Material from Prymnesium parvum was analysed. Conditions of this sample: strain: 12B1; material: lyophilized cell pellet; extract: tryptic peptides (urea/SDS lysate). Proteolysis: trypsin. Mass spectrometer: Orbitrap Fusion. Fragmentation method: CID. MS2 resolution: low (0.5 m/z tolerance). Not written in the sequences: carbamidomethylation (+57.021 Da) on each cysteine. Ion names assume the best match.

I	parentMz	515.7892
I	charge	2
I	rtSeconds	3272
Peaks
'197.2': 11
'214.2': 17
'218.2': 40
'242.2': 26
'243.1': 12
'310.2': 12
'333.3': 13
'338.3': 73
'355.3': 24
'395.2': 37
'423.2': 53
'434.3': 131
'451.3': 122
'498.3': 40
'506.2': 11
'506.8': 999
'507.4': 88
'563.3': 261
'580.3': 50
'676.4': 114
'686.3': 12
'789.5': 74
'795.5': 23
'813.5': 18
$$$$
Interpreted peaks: a2 (214.2), y2 (218.2), b2 (242.2), y3 (333.3), b3-NH3 (338.3), b3 (355.3), y7++ (395.2), y4 (434.3), b4-NH3 (451.3), precursor-H2O++ (506.8), y5 (563.3), b5-NH3 (580.3), y6 (676.4), y7 (789.5), b7-H2O (795.5), b7 (813.5)
Shortlist: {"QLLLETDAK": "99%"}
Modified residues: none
Formula: C45H79N11O16
Share of listed intensity explained: 89%
Cleavages seen: 6 of 8
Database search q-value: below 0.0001
Protein match: V-type proton ATPase subunit a (AB1Y20_021583, A0AB34JLY0)
Residues: 203-211
Protein's organism: Prymnesium parvum
Neutral mass: 1029.564 Da